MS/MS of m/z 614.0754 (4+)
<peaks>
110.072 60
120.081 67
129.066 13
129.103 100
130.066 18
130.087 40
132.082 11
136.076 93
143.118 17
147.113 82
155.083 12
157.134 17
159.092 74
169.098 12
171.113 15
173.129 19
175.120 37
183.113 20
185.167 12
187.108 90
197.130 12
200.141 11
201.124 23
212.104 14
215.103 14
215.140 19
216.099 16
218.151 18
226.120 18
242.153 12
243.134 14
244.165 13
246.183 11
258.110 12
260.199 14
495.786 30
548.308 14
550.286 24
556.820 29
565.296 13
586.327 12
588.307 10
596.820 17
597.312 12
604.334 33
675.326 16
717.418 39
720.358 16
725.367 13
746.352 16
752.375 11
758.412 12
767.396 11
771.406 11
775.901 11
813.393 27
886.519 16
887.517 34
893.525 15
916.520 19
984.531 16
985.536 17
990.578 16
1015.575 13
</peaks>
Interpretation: LEQEKELLHSQNTWLNTELK
Estimated confidence: 90%
Modified residues: none
Formula: C108H173N29O36
Precursor error: +5.2 ppm
Cleavages seen: 7 of 19
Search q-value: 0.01
Labelled peaks: 147.113: y1; 260.199: y2; 604.334: y5; 717.418: y6; 243.134: b2; 725.367: b12(2+); 775.901: b13(2+); 129.103: y1-H2O; 130.087: y1-NH3; 586.327: y5-H2O; 215.140: a2; 110.072: imm(H); 159.092: imm(W)

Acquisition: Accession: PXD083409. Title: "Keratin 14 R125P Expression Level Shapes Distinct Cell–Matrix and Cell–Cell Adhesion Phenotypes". The analysed material came from Homo sapiens. The study asks how the expression level of the dominant keratin 14 R125P mutation, which causes epidermolysis bullosa simplex, reshapes the adhesome and matrisome. Integrin adhesion complexes were isolated from isogenic human keratinocyte lines expressing defined ratios of wild-type and mutant K14 and quantified by label-free spectral-count proteomics. Sample details: material: integrin adhesion complexes from keratinocytes; time: 72 h culture; extract: DTBP-crosslinked integrin adhesion complex isolation, in-gel trypsin digestion. For digestion, trypsin was used. Recorded on Q Exactive HF.